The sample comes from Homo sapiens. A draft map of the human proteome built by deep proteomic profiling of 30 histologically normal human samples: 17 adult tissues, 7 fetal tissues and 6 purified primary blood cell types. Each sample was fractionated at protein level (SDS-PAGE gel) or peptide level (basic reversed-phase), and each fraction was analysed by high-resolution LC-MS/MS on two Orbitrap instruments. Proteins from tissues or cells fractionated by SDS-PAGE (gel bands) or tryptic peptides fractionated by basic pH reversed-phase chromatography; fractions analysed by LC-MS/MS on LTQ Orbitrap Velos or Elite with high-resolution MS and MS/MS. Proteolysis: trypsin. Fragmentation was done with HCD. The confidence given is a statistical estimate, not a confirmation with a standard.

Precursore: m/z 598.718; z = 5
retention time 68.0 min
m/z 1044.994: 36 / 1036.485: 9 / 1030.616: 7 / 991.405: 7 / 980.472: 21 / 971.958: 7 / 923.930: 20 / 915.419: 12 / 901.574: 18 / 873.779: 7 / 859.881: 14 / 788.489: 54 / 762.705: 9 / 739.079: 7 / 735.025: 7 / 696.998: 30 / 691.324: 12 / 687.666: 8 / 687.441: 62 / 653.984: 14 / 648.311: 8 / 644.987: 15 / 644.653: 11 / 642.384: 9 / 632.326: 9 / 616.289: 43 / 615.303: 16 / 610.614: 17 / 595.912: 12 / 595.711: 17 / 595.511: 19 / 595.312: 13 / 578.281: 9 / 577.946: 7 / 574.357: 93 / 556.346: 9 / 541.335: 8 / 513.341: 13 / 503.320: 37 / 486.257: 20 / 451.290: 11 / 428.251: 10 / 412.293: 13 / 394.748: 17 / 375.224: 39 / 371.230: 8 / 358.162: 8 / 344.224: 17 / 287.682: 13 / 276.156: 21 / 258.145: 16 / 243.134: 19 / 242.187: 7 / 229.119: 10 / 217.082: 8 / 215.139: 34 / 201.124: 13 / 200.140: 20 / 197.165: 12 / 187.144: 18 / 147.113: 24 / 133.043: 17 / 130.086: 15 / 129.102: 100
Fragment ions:
| m/z | ion |
|---|---|
| 129.102 | y1-H2O+ |
| 130.086 | y1-NH3+ |
| 133.043 | Imm-C(cam) |
| 147.113 | y1+ |
| 187.144 | int. LT-CO |
| 200.140 | int. AK |
| 201.124 | int. DI-CO |
| 215.139 | int. LT |
| 217.082 | int. SE |
| 229.119 | int. DI |
| 242.187 | b2+ |
| 243.134 | int. LE |
| 258.145 | y2-H2O+ |
| 276.156 | y2+ |
| 287.682 | y5++ |
| 344.224 | y6++ |
| 358.162 | int. LED |
| 371.230 | b3+ |
| 375.224 | y3+ |
| 394.748 | y7++ |
| 412.293 | int. LAKV |
| 428.251 | int. AKVE |
| 451.290 | y8++ |
| 486.257 | b4+ |
| 503.320 | y4+ |
| 556.346 | y5-H2O+ |
| 574.357 | y5+ |
| 577.946 | b14+++ |
| 578.281 | b14+++ isotope |
| 595.312 | precursor-NH3^5 |
| 595.511 | precursor-NH3^5 isotope |
| 595.711 | precursor-NH3^5 2nd isotope |
| 595.912 | precursor-NH3^5 3rd isotope |
| 615.303 | b5+ |
| 616.289 | b15+++ |
| 653.984 | b16+++ |
| 687.441 | y6+ |
| 696.998 | b17+++ |
| 739.079 | y19+++ |
| 788.489 | y7+ |
| 873.779 | y22+++ |
| 901.574 | y8+ |
| 915.419 | b15-NH3++ |
| 923.930 | b15++ |
| 971.958 | b16-NH3++ |
| 980.472 | b16++ |
| 991.405 | b8+ |
| 1030.616 | y9+ |
| 1036.485 | b17-NH3++ |
| 1044.994 | b17++ |
Top candidate: KLEDEC(+57.02)SELKRDIDDLELTLAKVEK (99%)
Theoretical neutral mass: 2988.5325 Da
Explained intensity: 88%
Cleavages seen: 17 of 24
Organism: Homo sapiens
Neutral mass: 2988.554 Da
Order taken from the database: K1-L2, S7-E8, L9-D14